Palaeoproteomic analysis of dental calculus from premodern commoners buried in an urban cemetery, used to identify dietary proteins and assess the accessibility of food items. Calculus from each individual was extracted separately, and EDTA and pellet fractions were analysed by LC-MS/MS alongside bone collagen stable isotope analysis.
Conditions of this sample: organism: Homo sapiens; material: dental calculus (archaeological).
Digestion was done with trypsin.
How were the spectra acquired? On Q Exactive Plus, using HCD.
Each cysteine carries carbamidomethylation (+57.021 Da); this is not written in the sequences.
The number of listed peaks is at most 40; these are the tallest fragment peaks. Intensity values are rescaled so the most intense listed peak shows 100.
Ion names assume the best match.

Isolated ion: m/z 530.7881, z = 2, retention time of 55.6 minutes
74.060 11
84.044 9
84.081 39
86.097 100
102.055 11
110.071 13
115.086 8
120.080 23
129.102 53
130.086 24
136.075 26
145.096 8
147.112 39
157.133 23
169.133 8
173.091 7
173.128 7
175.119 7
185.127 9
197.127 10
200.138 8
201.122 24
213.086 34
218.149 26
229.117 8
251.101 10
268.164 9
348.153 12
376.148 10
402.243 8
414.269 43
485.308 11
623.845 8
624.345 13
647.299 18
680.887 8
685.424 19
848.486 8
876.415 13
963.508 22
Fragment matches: immonium K-NH3 84.081; immonium L/I 86.097; y1-H2O 129.102; y1-NH3 130.086; immonium Y 136.075; y1 147.112; int(LA-CO) 157.133; int(PV-CO) 169.133; int(LA) 185.127; int(PV) 197.127; y2-H2O 200.138; y2-NH3 201.122; b2 213.086; y2 218.149; int(YS) 251.101; int(APV) 268.164; a3 348.153; b3 376.148; y4 414.269; y5 485.308; b6 647.299; y7 685.424; y8 848.486; y9 963.508
Candidate: PDYSLAPVAK
Probability correct: 99%
Modified residues: none
Precursor error: +1.5 ppm
Explained intensity: 78%
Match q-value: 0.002
Specificity: one end was not made by the enzyme